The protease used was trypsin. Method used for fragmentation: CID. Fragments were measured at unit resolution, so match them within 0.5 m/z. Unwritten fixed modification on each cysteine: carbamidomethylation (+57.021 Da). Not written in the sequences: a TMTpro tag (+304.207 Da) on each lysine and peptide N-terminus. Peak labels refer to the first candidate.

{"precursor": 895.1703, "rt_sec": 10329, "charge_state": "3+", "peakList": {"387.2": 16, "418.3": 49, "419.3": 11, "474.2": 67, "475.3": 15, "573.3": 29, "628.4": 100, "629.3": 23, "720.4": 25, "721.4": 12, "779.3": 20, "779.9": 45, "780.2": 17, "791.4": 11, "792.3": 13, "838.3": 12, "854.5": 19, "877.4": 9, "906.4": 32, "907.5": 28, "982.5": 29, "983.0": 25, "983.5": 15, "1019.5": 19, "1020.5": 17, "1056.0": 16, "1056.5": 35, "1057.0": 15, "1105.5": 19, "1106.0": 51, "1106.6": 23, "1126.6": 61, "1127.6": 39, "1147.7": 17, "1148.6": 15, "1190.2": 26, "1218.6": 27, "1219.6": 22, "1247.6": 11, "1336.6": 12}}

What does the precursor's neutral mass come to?
The expression (m/z − 1.00728) × 3 evaluates to 2682.489 Da.

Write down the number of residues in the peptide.
Length: 22 residues.

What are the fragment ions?
y3 387.2
y4 474.2
y5 573.3
y6 720.4
y7 791.4
y8 906.4
y9 1019.5
y10 1147.7
y11 1218.6
y14++ 779.9
b1 418.3
b3 628.4
b5 854.5
b8 1126.6
b10 1336.6
b16++ 983.0
b17++ 1056.5
b18++ 1106.0
b1 M+1 419.3
y4 M+1 475.3
b3 M+1 629.3
y6 M+1 721.4
b8 M+1 1127.6
y10 M+1 1148.6
y11 M+1 1219.6

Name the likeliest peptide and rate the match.
LPLPEQGSPLEAQLDAFVSVLR
Reliability: very strong, 99%
Also possible: none in contention